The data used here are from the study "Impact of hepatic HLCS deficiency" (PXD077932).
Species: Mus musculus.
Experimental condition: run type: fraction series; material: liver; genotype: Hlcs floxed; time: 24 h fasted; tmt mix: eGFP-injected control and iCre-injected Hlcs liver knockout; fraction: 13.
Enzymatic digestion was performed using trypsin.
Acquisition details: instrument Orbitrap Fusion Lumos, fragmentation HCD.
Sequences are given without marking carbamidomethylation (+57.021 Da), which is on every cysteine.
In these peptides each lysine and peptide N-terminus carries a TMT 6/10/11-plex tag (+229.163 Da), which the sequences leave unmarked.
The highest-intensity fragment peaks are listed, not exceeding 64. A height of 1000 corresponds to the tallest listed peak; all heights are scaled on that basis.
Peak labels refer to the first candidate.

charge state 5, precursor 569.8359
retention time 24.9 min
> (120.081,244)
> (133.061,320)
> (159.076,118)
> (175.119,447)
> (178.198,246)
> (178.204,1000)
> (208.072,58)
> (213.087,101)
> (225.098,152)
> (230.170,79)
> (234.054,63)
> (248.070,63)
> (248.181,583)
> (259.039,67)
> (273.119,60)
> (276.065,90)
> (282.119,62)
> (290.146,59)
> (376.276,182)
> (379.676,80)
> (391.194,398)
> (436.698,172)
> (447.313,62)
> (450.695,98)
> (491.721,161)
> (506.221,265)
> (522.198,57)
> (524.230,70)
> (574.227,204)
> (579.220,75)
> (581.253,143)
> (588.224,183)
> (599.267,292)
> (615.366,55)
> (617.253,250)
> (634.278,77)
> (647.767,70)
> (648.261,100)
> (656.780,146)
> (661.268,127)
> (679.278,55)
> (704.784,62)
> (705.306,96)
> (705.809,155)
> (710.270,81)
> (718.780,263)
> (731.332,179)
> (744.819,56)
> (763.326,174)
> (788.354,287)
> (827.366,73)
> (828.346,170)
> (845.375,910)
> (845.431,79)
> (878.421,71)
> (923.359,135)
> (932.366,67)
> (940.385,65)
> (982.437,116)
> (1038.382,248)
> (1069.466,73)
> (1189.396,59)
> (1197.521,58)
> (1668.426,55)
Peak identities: 175.119 y1; 290.146 y2; 391.194 y3; 506.221 y4; 634.278 y5; 731.332 y6; 788.354 y7; 845.375 y8; 982.437 y9; 491.721 y9^2; 1069.466 y10; 1197.521 y12; 599.267 y12^2; 656.780 y13^2; 705.306 y14^2; 923.359 b6; 1038.382 b7; 588.224 b8^2; 718.780 b10^2; 932.366 b15^2; 273.119 y2-NH3; 617.253 y5-NH3; 827.366 y8-H2O; 828.346 y8-NH3; 648.261 y13-NH3^2; 579.220 b8-H2O^2; 710.270 b10-NH3^2; 159.076 internal AS; 213.087 internal PD; 225.098 internal SH; 248.070 internal SC; 282.119 internal SHG; 120.081 immonium F; 230.170 whole tag; 705.809 y14^2+i
Peptide candidates:
1. DCNSCGDHFNPDGASHGGPQDTDR [high, 99%]
Modified residues: only the fixed ones; Calculated mass: 2844.1415 Da; Mass error: +0.6 ppm; Matched intensity: 59%; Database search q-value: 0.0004; Protein: Copper chaperone for superoxide dismutase (Ccs, Q9WU84)